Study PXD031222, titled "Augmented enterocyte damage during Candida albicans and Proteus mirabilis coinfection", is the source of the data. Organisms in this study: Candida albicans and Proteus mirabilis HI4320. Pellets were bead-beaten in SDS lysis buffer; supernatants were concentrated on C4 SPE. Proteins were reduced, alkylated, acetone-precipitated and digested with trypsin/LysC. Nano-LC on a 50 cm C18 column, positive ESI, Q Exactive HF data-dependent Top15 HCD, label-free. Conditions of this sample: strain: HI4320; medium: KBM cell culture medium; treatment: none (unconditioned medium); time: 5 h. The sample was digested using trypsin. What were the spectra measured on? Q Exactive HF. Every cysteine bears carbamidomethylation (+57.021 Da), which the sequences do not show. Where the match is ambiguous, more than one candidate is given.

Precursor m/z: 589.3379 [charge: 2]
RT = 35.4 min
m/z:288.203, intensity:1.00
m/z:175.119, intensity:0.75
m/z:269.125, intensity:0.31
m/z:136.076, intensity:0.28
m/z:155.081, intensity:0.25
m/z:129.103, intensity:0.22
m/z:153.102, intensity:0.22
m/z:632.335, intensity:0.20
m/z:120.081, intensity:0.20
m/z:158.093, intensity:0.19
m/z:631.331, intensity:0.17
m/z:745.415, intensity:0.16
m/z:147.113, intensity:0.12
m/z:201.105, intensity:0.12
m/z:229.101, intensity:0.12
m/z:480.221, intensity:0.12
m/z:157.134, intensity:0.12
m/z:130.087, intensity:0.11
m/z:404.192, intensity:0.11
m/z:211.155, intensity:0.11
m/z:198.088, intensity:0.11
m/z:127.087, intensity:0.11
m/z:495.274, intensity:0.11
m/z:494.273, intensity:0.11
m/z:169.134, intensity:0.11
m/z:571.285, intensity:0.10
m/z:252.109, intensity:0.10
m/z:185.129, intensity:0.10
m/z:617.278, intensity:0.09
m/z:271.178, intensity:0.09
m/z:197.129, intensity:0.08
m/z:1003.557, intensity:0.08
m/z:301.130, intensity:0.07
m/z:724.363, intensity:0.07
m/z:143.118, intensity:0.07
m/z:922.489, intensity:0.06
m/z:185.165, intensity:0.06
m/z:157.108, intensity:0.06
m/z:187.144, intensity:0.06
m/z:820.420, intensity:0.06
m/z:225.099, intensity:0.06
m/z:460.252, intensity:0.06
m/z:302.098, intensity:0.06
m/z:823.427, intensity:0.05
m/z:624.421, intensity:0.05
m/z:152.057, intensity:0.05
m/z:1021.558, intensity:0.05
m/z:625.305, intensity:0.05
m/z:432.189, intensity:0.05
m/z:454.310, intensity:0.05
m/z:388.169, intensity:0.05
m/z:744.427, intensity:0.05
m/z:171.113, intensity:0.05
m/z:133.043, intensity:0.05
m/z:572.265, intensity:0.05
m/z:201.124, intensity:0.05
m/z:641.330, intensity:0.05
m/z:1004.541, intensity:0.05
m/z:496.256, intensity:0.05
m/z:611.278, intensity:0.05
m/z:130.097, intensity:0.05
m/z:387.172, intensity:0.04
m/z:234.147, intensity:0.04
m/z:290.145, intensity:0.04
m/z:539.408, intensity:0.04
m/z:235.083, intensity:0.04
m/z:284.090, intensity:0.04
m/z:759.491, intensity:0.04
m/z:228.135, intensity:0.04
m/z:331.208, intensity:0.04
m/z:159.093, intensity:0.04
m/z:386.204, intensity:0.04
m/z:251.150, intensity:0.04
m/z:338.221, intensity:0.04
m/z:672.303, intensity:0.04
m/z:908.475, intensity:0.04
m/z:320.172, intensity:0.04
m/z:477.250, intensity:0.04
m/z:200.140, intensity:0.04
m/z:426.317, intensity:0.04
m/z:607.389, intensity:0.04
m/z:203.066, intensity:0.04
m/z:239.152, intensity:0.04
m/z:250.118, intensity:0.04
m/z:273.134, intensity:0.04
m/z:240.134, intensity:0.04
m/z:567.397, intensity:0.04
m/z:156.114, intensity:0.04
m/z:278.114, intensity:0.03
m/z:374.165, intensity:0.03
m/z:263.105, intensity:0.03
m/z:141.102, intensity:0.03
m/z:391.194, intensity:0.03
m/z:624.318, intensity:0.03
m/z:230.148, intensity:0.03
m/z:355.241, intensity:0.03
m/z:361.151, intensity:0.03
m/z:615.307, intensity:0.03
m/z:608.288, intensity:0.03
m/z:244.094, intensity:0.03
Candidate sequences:
1. RVVVIGYTDR: 99%
Modifications: none; Precursor mass error: -0.2 ppm; Backbone bonds with an ion: 9 of 9; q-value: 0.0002; Taxon: Proteus mirabilis; Observed mass: 1176.661 Da; Cleavage: one end was not made by the enzyme
Ions assigned: 175.119 y(1); 136.076 imm. Y; 158.093 y(1)-NH3; 1003.557 b(9); 724.363 y(6); 922.489 y(8); 157.108 y(1)-H2O; 823.427 y(7); 624.421 b(6); 1021.558 y(9); 454.310 b(4); 1004.541 y(9)-NH3; 611.278 y(5); 290.145 y(2); 338.221 b(3)-NH3; 426.317 a(4); 607.389 b(6)-NH3; 239.152 b(2)-NH3; 567.397 b(5); 374.165 y(3)-NH3; 391.194 y(3); 355.241 b(3)